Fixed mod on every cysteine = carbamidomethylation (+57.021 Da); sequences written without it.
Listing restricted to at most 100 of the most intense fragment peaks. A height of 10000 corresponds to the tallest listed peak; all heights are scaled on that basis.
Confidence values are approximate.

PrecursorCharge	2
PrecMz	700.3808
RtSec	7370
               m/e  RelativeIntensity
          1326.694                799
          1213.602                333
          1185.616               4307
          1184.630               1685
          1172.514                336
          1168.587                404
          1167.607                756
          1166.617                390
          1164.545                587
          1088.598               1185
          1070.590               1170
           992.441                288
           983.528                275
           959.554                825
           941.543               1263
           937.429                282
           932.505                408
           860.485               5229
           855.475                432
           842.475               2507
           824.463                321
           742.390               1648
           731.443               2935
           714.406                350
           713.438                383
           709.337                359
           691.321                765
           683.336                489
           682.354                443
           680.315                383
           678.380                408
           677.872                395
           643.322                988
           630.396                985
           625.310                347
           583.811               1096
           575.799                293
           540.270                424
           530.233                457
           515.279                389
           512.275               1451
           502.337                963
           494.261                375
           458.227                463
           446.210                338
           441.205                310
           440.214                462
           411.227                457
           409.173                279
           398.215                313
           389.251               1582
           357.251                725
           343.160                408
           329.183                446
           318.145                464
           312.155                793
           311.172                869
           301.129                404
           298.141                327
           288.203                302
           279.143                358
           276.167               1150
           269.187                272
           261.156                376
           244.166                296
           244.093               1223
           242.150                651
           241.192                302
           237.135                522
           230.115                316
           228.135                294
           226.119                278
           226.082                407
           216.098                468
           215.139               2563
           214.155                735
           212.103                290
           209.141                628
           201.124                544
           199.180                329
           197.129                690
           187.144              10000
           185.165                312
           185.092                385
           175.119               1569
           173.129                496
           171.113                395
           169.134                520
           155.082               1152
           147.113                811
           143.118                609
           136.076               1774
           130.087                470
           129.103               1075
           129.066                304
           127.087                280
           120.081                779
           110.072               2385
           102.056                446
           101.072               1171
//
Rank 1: TIN[Ammonia-loss]EVETQILTR
Confidence in the match: 40%
Alternatives: n/a
Neutral mass: 1398.747 Da
Labelled peaks:
187.144  a2
860.485  y7
1185.616  y10
731.443  y6
215.139  b2
842.475  y7-H2O
389.251  y3
175.119  y1
512.275  a5
941.543  y8-H2O
1088.598  y9
101.072  imm Q
1070.590  y9-H2O
276.167  y2
630.396  y5
502.337  y4
959.554  y8
312.155  b3
1167.607  y10-H2O
214.155  internal-QI-CO
197.129  b2-H2O
242.150  internal-QI
458.227  internal-VETQ
102.056  imm E
540.270  b5
1168.587  y10-NH3
713.438  y6-H2O
230.115  internal-TQ
441.205  b4
212.103  internal-TQ-H2O

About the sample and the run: The sample was sourced from Homo sapiens. Left ventricular myocardial biopsies from patients with aortic valve stenosis, mitral valve regurgitation and healthy donor hearts were profiled by label-free proteomics to find disease- and sex-specific protein changes. Individual samples were measured on an Orbitrap Fusion, and a pooled reference peptide mix from all groups was measured on a Q Exactive HF-X. The proteins had been digested by trypsin. How were the ions fragmented? By HCD.